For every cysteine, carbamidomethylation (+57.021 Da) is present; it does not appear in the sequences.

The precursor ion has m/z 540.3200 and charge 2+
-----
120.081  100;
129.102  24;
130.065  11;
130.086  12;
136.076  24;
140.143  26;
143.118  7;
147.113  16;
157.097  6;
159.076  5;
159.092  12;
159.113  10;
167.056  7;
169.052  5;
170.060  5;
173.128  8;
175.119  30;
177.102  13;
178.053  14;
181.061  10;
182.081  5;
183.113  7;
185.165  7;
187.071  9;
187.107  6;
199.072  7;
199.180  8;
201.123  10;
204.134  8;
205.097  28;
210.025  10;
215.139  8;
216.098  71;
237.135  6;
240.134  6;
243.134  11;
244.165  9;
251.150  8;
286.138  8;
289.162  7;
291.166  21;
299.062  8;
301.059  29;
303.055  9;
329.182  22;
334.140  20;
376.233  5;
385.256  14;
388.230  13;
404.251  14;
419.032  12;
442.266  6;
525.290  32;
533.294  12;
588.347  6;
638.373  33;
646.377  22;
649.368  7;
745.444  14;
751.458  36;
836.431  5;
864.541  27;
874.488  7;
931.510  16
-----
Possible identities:
  SQILIHVNR	0.99
Modified residues: none
Molecular formula: C47H82N16O13
Bonds covered: 7 of 8
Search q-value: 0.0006
Organism: Homo sapiens
Neutral mass: 1078.625 Da
Cleavage: one end was not made by the enzyme
Peak annotations: {"175.119": "y1", "199.072": "b2-NH3", "216.098": "b2", "289.162": "y2", "329.182": "b3", "376.233": "y6++", "388.230": "y3", "442.266": "b4", "525.290": "y4", "638.373": "y5", "751.458": "y6", "864.541": "y7"}

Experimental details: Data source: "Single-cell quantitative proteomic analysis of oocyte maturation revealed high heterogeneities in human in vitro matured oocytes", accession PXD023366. The specimen is from Homo sapiens. The sample: material: oocyte (single cell); time: germinal vesicle stage; treatment: none (immature). Digestion of the proteins employed trypsin. Setup: Q Exactive HF, HCD.